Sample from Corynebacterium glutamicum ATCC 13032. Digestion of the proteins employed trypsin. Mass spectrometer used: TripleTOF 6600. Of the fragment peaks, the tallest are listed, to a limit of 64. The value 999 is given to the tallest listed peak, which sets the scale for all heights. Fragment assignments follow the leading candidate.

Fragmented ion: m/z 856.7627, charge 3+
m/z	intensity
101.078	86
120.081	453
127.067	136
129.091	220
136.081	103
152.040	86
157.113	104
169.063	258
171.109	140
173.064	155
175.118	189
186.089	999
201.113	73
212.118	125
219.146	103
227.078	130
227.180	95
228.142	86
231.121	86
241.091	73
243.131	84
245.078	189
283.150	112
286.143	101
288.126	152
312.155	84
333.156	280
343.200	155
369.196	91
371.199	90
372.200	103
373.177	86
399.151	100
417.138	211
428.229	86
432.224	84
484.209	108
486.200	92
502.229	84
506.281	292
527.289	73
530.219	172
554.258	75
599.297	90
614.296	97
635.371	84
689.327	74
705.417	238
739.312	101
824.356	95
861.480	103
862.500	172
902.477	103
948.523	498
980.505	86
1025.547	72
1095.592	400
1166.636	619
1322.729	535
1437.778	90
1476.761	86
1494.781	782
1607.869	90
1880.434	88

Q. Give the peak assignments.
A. 175.118 y1 +R, 506.281 y4 +YPA, 705.417 y6 +AK, 861.480 y8 +GV, 948.523 y9 +S, 1095.592 y10 +F, 1166.636 y11 +A, 1322.729 y13 +GV, 1494.781 y15 +GD, 1607.869 y16 +I, 186.089 b2 +GQ, 333.156 b3 +F, 432.224 b4 +V, 1476.761 y15-H2O, 169.063 b2-NH3, 245.078 DE internal, 286.143 IGD internal, 120.081 F immonium

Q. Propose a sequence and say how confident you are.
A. GQFVGDEDLIGDGVAFSGVAKYPAR (near certain, 99%)